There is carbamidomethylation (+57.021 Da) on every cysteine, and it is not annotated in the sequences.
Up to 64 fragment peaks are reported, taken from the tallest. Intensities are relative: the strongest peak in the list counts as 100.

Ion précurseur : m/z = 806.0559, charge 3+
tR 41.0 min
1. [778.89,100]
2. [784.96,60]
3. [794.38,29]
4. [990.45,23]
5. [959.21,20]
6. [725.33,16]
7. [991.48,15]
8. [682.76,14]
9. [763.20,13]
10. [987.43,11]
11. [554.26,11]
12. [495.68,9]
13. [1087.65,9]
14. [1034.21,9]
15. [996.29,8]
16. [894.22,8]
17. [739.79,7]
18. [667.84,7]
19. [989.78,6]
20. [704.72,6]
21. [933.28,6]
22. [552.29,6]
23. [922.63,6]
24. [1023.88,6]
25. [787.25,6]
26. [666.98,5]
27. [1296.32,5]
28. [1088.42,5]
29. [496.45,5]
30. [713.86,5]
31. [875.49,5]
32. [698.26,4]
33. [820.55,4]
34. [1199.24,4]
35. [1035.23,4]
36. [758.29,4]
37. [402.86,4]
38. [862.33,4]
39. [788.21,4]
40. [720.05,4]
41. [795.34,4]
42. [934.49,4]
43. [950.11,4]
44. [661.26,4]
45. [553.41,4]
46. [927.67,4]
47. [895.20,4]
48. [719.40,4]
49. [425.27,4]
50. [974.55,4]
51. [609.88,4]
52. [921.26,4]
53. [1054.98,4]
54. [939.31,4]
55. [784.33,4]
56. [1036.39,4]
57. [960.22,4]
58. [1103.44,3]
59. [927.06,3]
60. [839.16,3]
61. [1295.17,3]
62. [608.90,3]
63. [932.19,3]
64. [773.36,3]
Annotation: 425.27 [y3] | 554.26 [y4] | 990.45 [y8] | 495.68 [y8^2+] | 1103.44 [y9] | 552.29 [y9^2+] | 959.21 [y15^2+] | 1087.65 [y17^2+] | 725.33 [y17^3+] | 763.20 [y18^3+] | 939.31 [b7] | 713.86 [b11^2+] | 875.49 [b14^2+] | 932.19 [b15^2+] | 758.29 [b6-H2O] | 987.43 [b16-H2O^2+] | 682.76 [y11^2+ or y16^3+] | 991.48 [y8 13C]
Proposed peptide: ELEKEM(+15.99)YLFNIGEHLESYR
Reliability: 99%
Modifications: oxidation on M6
Elemental formula: C108H162N26O35S
Monoisotopic mass: 2415.1417 Da
Bond coverage: 9 of 18
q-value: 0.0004
Order taken from the database: E3-K4, E5-Y7, L8-N10, G12-H14, S17-R19

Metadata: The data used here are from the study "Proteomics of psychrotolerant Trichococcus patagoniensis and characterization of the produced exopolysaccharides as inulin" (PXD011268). The sample originates from Trichococcus patagoniensis. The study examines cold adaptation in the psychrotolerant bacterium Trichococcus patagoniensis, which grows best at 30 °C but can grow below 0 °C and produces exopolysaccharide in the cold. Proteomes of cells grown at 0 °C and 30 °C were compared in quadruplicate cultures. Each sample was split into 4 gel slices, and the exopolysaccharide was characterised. The digest was prepared with trypsin. Instrument: LTQ Orbitrap; fragmentation: CID. Fragment masses are of low resolution, good to about 0.5 m/z.